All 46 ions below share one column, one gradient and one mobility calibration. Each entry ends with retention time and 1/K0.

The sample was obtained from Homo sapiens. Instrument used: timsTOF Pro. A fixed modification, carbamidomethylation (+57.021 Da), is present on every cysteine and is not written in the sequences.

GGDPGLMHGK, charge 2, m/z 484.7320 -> 1/K0 0.794, RT 14.5 min
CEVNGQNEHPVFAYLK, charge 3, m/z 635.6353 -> 1/K0 0.932, RT 49.3 min
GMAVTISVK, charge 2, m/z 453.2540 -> 1/K0 0.808, RT 43.6 min
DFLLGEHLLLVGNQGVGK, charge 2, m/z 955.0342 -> 1/K0 1.194, RT 85.5 min
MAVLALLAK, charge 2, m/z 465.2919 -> 1/K0 0.808, RT 72.3 min
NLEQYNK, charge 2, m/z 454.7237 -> 1/K0 0.792, RT 16.1 min
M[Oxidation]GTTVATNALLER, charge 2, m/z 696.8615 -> 1/K0 0.983, RT 45.5 min
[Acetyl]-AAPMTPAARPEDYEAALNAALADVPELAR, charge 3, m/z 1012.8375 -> 1/K0 1.211, RT 104.5 min
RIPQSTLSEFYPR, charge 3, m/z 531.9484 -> 1/K0 0.832, RT 52.8 min
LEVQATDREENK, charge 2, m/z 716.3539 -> 1/K0 0.974, RT 20.3 min
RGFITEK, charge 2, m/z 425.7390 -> 1/K0 0.793, RT 14.6 min
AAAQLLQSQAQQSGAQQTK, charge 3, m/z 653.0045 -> 1/K0 0.906, RT 34.5 min
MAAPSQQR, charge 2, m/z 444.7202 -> 1/K0 0.778, RT 11.5 min
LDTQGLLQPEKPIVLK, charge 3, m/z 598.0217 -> 1/K0 0.924, RT 63.9 min
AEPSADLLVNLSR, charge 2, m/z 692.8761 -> 1/K0 0.995, RT 66.1 min
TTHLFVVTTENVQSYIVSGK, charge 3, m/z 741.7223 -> 1/K0 0.930, RT 71.9 min
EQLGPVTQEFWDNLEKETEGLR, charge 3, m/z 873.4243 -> 1/K0 1.004, RT 96.8 min
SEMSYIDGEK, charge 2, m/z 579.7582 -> 1/K0 0.882, RT 35.5 min
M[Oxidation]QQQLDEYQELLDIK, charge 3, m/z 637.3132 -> 1/K0 0.885, RT 75.2 min
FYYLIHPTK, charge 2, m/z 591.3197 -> 1/K0 0.927, RT 46.7 min
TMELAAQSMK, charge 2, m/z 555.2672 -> 1/K0 0.886, RT 36.1 min
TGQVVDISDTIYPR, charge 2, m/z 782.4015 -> 1/K0 1.055, RT 61.5 min
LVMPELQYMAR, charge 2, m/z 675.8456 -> 1/K0 0.962, RT 71.0 min
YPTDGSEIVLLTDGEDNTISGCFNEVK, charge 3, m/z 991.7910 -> 1/K0 1.040, RT 86.4 min
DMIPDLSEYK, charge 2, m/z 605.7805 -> 1/K0 0.915, RT 64.6 min
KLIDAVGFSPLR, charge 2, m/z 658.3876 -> 1/K0 0.977, RT 61.2 min
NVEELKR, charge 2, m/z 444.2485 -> 1/K0 0.788, RT 9.7 min
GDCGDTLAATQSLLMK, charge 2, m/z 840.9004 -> 1/K0 1.083, RT 66.2 min
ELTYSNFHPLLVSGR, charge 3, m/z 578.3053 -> 1/K0 0.883, RT 62.7 min
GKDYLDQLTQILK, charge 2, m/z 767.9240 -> 1/K0 1.074, RT 79.9 min
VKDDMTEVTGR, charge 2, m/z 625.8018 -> 1/K0 0.920, RT 25.6 min
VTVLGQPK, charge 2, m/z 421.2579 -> 1/K0 0.774, RT 29.0 min
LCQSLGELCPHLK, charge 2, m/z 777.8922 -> 1/K0 1.079, RT 49.9 min
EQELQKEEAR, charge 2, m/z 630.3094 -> 1/K0 0.938, RT 13.0 min
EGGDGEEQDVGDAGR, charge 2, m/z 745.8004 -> 1/K0 0.947, RT 21.4 min
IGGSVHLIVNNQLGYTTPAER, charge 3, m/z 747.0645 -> 1/K0 0.917, RT 58.0 min
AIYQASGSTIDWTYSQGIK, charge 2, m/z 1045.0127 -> 1/K0 1.178, RT 66.2 min
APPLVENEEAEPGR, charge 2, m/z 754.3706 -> 1/K0 1.011, RT 37.7 min
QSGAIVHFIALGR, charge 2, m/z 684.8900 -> 1/K0 1.018, RT 58.6 min
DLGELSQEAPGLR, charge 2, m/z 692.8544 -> 1/K0 0.955, RT 58.6 min
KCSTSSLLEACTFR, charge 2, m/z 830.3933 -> 1/K0 1.064, RT 45.2 min
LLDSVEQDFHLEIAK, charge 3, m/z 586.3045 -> 1/K0 0.903, RT 73.7 min
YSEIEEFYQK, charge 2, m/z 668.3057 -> 1/K0 0.961, RT 50.0 min
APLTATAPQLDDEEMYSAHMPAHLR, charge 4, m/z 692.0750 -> 1/K0 0.897, RT 62.0 min
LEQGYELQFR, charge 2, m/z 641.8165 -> 1/K0 0.947, RT 51.5 min
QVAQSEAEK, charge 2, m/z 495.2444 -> 1/K0 0.832, RT 15.4 min